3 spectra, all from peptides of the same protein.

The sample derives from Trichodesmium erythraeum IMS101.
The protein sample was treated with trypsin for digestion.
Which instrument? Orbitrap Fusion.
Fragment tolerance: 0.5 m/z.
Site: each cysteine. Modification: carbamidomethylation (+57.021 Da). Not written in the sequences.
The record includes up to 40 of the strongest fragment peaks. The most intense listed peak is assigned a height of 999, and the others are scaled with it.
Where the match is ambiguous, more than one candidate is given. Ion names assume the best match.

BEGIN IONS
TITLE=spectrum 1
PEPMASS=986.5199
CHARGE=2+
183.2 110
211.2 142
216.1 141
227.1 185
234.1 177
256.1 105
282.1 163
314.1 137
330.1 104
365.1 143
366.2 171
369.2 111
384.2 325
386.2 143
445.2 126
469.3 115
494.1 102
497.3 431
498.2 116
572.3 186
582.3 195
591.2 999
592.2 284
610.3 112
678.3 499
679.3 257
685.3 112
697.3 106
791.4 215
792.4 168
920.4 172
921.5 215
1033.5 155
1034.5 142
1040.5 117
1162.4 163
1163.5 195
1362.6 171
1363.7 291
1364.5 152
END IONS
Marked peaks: 183.2 a2; 211.2 b2; 216.1 y2-H2O; 234.1 y2; 282.1 b3; 365.1 y3; 369.2 b4; 494.1 y4; 497.3 b5; 498.2 b5 M+1; 582.3 a6; 591.2 y5; 610.3 b6; 678.3 y6; 697.3 b7; 791.4 y7; 920.4 y8; 921.5 b9-H2O; 1033.5 y9; 1162.4 y10; 1163.5 b11-H2O; 1362.6 y12; 1363.7 b13-H2O; 1364.5 b13-H2O M+1
Possible identities: {"LPASQISLEIEISPEMSK": "99%"}

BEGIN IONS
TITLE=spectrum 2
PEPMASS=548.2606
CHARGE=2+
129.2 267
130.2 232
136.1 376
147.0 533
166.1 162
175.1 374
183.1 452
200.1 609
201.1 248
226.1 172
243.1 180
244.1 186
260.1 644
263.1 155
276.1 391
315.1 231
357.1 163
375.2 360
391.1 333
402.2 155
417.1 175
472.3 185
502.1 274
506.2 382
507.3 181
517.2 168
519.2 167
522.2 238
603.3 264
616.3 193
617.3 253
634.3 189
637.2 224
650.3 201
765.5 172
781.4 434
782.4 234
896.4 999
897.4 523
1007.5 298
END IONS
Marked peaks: 147.0 y1; 183.1 b2-NH3; 200.1 b2; 243.1 y2-NH3; 260.1 y2; 315.1 b3; 357.1 y3-H2O; 375.2 y3; 391.1 y6++; 506.2 y4; 616.3 y5-H2O; 617.3 y5-NH3; 634.3 y5; 781.4 y6; 782.4 y6 M+1; 896.4 y7; 897.4 y7 M+1; 1007.5 y8-NH3
Possible identities: {"AQDFQMDLK": "99%"}

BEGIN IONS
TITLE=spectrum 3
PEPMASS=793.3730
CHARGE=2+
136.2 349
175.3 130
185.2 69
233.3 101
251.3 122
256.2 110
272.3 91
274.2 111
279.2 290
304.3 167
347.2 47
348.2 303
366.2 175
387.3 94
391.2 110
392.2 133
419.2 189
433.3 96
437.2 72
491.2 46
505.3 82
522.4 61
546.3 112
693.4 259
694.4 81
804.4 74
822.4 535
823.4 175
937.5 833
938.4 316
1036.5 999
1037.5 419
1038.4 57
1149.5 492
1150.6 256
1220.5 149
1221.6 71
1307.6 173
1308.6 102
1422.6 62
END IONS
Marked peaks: 175.3 y1; 251.3 a2; 279.2 b2; 304.3 y2; 348.2 b3-H2O; 366.2 b3; 419.2 b4-H2O; 433.3 y3; 437.2 b4; 522.4 a5; 546.3 y4; 693.4 y5; 694.4 y5 M+1; 804.4 y6-H2O; 822.4 y6; 823.4 y6 M+1; 937.5 y7; 938.4 y7 M+1; 1036.5 y8; 1037.5 y8 M+1; 1149.5 y9; 1150.6 y9 M+1; 1220.5 y10; 1221.6 y10 M+1; 1307.6 y11; 1308.6 y11 M+1; 1422.6 y12
Possible identities: {"YDSALVDEFLEER": "99%"}

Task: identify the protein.
Trigger factor (tig, Q118P4).

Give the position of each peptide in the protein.
LPASQISLEIEISPEMSK (8-25), YDSALVDEFLEER (139-151), AQDFQMDLK (197-205).

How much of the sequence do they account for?
The peptides include 40 of the 485 residues of the protein (8%).